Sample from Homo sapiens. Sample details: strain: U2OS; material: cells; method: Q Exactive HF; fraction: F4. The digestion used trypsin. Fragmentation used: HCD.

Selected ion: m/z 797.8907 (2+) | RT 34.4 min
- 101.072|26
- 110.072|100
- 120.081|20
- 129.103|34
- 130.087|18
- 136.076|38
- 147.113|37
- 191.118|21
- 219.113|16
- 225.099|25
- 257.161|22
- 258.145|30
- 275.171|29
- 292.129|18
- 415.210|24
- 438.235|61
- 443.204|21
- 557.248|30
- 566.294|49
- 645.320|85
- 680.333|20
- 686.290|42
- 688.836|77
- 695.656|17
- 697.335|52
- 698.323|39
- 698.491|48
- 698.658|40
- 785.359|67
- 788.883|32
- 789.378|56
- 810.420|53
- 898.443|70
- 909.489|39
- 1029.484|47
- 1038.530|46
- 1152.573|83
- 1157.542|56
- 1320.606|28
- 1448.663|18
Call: AFSHNEVLMQYQK (99%)
Modifications: none
Molecular formula: C71H107N19O21S
Precursor mass error: +3.7 ppm
Matched intensity: 90%
Bonds covered: 11 of 12
Source protein: Zinc finger protein 567 (ZNF567, Q8N184)
Residues: 190-202
Taxon: Homo sapiens
Observed mass: 1593.767 Da
Residues the ladder does not order: A1-F2
Assigned peaks: 147.113 -> y1; 275.171 -> y2; 438.235 -> y3; 566.294 -> y4; 697.335 -> y5; 810.420 -> y6; 909.489 -> y7; 1038.530 -> y8; 1152.573 -> y9; 645.320 -> y10++; 688.836 -> y11++; 219.113 -> b2; 443.204 -> b4; 557.248 -> b5; 686.290 -> b6; 785.359 -> b7; 898.443 -> b8; 1029.484 -> b9; 1157.542 -> b10; 1320.606 -> b11; 1448.663 -> b12; 129.103 -> y1-H2O; 130.087 -> y1-NH3; 257.161 -> y2-H2O; 258.145 -> y2-NH3; 191.118 -> a2; 415.210 -> a4; 788.883 -> precursor-H2O++; 789.378 -> precursor-NH3++; 225.099 -> internal-SH; 292.129 -> internal-QY; 101.072 -> immonium Q; 110.072 -> immonium H; 120.081 -> immonium F; 136.076 -> immonium Y